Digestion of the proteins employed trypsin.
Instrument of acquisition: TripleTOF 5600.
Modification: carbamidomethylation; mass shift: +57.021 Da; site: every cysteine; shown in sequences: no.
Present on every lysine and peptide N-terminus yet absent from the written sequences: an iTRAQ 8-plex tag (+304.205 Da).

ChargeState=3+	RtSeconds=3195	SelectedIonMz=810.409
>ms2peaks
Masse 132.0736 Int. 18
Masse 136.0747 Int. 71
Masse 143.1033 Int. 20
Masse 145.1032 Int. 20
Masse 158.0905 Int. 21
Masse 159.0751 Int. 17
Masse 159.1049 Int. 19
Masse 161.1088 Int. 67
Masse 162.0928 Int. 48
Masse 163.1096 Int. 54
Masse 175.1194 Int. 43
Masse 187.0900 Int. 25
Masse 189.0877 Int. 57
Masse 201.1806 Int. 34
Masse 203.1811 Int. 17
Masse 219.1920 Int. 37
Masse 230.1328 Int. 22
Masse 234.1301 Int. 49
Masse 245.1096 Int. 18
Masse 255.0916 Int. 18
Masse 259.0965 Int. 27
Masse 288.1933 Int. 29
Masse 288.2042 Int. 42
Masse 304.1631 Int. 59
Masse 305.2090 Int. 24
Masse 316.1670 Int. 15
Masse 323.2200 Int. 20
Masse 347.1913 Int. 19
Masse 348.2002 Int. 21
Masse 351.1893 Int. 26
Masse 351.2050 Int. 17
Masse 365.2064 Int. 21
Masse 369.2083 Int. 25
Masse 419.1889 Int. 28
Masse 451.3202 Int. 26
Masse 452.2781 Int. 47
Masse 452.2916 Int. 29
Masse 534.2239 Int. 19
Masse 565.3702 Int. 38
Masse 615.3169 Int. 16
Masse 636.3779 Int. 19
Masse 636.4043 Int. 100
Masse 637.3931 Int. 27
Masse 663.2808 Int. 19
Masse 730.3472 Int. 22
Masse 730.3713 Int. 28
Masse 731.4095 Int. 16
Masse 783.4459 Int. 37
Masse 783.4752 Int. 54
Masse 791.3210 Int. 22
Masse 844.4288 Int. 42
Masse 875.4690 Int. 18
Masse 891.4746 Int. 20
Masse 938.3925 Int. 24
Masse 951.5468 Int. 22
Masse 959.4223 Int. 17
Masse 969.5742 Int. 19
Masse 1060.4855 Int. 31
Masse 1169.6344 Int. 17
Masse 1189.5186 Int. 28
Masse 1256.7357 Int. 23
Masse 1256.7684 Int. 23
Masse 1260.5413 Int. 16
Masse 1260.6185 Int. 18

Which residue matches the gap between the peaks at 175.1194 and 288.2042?
gap=113.0848; residue=leucine or isoleucine (L/I); residue mass=113.0841

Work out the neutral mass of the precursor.
Computed: 2428.205 Da. Method: (m/z − 1.00728) × 3.

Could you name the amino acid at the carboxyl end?
Arginine, symbol R.

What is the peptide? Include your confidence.
FIAFVSAEAETDNPESELR
Chance of being right: 99%

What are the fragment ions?
y_1-NH3	158.0905
y_1	175.1194
y_2	288.2042
b_1	452.2781
b_2	565.3702
y_5-H2O	615.3169
b_3	636.4043
y_6	730.3713
b_4	783.4752
y_7	844.4288
b_6-H2O	951.5468
b_6	969.5742
y_9	1060.4855
b_8	1169.6344
y_10	1189.5186

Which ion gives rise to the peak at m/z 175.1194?
m/z 175.1194, ion y_1, the last residue (R), charge 1+.

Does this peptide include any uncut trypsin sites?
No missed sites.